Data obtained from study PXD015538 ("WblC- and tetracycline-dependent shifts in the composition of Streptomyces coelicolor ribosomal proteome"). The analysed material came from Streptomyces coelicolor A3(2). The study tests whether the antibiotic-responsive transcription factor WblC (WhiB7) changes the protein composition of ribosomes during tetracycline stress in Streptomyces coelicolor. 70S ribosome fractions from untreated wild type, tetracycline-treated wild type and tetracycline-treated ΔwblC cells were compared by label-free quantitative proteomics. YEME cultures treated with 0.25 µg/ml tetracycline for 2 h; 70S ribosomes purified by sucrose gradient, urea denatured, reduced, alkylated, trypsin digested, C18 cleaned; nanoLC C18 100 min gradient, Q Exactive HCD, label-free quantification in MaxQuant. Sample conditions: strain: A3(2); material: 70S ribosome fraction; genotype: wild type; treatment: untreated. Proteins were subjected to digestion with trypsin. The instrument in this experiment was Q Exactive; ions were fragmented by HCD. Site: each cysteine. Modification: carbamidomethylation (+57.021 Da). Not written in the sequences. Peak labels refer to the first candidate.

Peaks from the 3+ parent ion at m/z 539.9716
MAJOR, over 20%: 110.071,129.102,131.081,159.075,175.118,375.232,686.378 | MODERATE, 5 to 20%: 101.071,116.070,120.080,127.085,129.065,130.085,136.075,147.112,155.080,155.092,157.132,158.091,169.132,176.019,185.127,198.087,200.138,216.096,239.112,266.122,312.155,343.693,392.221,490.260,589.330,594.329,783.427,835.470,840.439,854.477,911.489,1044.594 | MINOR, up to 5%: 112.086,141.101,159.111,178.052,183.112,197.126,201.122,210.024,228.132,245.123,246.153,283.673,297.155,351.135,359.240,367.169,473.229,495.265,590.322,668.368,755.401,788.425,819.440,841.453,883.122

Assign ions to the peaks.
{"y1 +R": 175.118, "y3 +LS": 375.232, "y4 +D": 490.260, "y5 +V": 589.330, "y6 +P": 686.378, "y6^2": 343.693, "y7 +P": 783.427, "y7^2": 392.221, "y8 +G": 840.439, "y9 +A": 911.489, "b4": 495.265, "b5 +V": 594.329, "b8 +LAG": 835.470, "y1-NH3": 158.091, "y2-NH3": 245.123, "y4-NH3": 473.229, "y6-H2O": 668.368, "int. GP-CO": 127.085, "int. AG": 129.065, "int. GP": 155.080, "int. LA-CO": 157.132, "int. PV-CO": 169.132, "int. LS-H2O": 183.112, "int. LA": 185.127, "int. PV": 197.126, "int. QV-CO": 200.138, "int. LS": 201.122, "int. QV": 228.132, "int. TH": 239.112, "int. HQ": 266.122, "int. PVD": 312.155, "int. THQ": 367.169, "immonium Q": 101.071, "immonium H": 110.071, "immonium R-NH3": 112.086}

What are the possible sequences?
  KTHQVLAGPPVDLSR | 99%